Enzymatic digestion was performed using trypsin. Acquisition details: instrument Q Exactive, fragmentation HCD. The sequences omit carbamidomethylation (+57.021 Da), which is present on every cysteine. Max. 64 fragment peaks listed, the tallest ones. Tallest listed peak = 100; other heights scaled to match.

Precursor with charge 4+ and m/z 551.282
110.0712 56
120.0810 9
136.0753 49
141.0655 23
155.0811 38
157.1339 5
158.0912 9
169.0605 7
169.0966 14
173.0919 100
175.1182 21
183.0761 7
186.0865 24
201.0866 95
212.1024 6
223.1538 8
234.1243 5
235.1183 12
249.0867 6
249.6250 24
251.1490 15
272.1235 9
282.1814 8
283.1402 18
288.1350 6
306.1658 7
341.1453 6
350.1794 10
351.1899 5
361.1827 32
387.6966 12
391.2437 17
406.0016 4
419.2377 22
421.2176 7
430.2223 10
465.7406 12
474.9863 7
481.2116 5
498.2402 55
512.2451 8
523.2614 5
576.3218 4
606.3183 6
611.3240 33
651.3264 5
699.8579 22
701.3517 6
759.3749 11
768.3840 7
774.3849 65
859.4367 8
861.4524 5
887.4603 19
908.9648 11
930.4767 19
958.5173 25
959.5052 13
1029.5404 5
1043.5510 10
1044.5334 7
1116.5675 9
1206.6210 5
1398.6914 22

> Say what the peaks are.
imm(H) 110.0712, imm(Y) 136.0753, PG internal 155.0811, y1-NH3 158.0912, PA internal 169.0966, a2 173.0919, y1 175.1182, b2-H2O 183.0761, AN internal 186.0865, b2 201.0866, NP internal 212.1024, LH-CO internal 223.1538, HP internal 235.1183, y4 2+ 249.6250, LH internal 251.1490, b3 272.1235, PAL internal 282.1814, ANP internal 283.1402, y5 2+ 306.1658, y3 361.1827, y6 2+ 387.6966, PALH internal 419.2377, y4-NH3 481.2116, y4 498.2402, PGQSAA internal 512.2451, y17 3+ 606.3183, y5 611.3240, y12 2+ 651.3264, y13 2+ 699.8579, y14-H2O 2+ 759.3749, y14 2+ 768.3840, y6 774.3849, y7 887.4603, y17 2+ 908.9648, y8 958.5173, y9 1029.5404, y10 1116.5675, y13 1398.6914

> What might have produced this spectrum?
AEANPALHPGQSAAIYLHGER
Est. probability: 0.99

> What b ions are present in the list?
b2 and b3.

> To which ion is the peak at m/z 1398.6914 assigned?
m/z 1398.6914 is due to y13, that is, the last 13 residues (PGQSAAIYLHGER), charge 1+.